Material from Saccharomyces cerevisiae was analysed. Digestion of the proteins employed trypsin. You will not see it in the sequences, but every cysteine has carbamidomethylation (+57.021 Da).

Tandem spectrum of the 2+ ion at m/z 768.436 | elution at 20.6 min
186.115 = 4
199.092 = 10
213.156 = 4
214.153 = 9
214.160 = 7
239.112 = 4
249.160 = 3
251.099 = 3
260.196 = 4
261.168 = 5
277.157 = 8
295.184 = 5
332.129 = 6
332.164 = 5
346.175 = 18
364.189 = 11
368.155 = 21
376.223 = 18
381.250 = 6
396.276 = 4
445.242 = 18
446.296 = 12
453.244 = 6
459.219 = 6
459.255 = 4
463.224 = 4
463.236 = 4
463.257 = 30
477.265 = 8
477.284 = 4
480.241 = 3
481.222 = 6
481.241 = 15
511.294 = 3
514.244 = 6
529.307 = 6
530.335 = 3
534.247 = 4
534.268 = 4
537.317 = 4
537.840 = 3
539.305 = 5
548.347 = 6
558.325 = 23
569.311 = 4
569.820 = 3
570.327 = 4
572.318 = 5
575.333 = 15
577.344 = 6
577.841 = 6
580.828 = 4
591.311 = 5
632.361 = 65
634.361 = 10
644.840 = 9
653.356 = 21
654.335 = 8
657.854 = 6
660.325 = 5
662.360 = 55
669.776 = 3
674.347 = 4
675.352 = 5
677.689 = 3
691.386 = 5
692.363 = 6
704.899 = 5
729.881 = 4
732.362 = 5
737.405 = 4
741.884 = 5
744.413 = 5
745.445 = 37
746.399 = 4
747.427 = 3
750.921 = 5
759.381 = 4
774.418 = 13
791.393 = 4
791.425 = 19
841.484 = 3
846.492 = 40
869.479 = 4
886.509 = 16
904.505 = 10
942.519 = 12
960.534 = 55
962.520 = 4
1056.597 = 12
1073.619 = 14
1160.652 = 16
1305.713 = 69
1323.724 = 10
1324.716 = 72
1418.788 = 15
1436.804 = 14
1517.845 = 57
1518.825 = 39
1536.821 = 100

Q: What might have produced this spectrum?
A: VLYSLNTIGESVIK
Est. probability: 0.99

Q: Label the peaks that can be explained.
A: y2 260.196; y4 446.296; y5 575.333; y6 632.361; y7 745.445; y8 846.492; y9 960.534; y10 1073.619; y10^2 537.317; y11 1160.652; y11^2 580.828; y12 1323.724; y12^2 662.360; y13 1436.804; b2 213.156; b3 376.223; b4 463.257; b7 791.425; b8 904.505; y9-H2O 942.519; y10-NH3 1056.597; y11-NH3^2 572.318; y12-H2O 1305.713; y12-H2O^2 653.356; y13-H2O 1418.788; b4-H2O 445.242; b5-H2O 558.325; b8-H2O 886.509; int. LY-CO 249.160; int. LY 277.157; int. LYS-H2O 346.175; int. LYS 364.189

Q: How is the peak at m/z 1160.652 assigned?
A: The ion at m/z 1160.652 is y11, corresponding to the last 11 residues (SLNTIGESVIK), charge 1+.

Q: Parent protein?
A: NPC intracellular sterol transporter 1-related protein 1 (NCR1, Q12200), residues 1092 to 1105.

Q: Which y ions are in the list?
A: y2, y4, y5, y6, y7, y8, y9, y10, y11, y12 and y13.

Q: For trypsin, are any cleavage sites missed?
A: None present.